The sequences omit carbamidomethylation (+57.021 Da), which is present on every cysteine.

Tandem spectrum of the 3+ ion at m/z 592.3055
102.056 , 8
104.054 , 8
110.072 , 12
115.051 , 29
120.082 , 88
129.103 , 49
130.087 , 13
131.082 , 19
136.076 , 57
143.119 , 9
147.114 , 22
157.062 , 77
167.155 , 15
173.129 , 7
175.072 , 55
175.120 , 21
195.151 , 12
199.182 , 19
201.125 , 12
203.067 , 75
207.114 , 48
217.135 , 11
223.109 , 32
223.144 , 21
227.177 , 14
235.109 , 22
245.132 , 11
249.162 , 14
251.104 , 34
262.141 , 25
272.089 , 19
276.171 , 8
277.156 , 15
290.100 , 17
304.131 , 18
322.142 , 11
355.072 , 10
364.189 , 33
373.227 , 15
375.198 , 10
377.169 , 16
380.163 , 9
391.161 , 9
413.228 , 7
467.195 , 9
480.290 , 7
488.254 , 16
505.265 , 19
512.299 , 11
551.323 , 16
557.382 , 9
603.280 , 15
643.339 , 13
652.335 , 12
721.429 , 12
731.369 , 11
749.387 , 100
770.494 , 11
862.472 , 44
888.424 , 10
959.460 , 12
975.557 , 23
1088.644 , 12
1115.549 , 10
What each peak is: y(1) = 147.114; y(2) = 262.141; y(3) = 377.169; y(4) = 505.265; y(5) = 652.335; y(6) = 749.387; y(6)^2 = 375.198; y(7) = 862.472; y(8) = 975.557; y(9) = 1088.644; b(2) = 203.067; b(3) = 290.100; y(1)-H2O = 129.103; y(1)-NH3 = 130.087; b(3)-H2O = 272.089; a(2) = 175.072; int(LI-CO) = 199.182; int(SF-CO) = 207.114; int(PF-CO) = 217.135; int(SY-CO) = 223.109; int(LI) = 227.177; int(SF) = 235.109; int(PF) = 245.132; int(YL-CO) = 249.162; int(SY) = 251.104; int(FK) = 276.171; int(YL) = 277.156; int(SFS-H2O) = 304.131; int(SFS) = 322.142; int(SYL) = 364.189; int(PFK) = 373.227; int(PFKD) = 488.254; int(PFKDD) = 603.280; imm F = 120.082; imm Y = 136.076
Top hit: SDSFSYLILPFKDDK, almost certain, 99%
Modified residues: none
Intensity explained: 70%
Backbone bonds with an ion: 11 of 14
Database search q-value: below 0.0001
Precursor neutral mass: 1773.895 Da
Residues whose order the peaks leave open: S1-D2, F4-Y6

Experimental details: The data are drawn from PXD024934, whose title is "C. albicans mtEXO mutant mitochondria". The sample comes from Candida albicans. Experimental condition: material: isolated mitochondria; extract: FASP trypsin digest. Digestion: trypsin. Which instrument and fragmentation? LTQ Orbitrap Elite and HCD.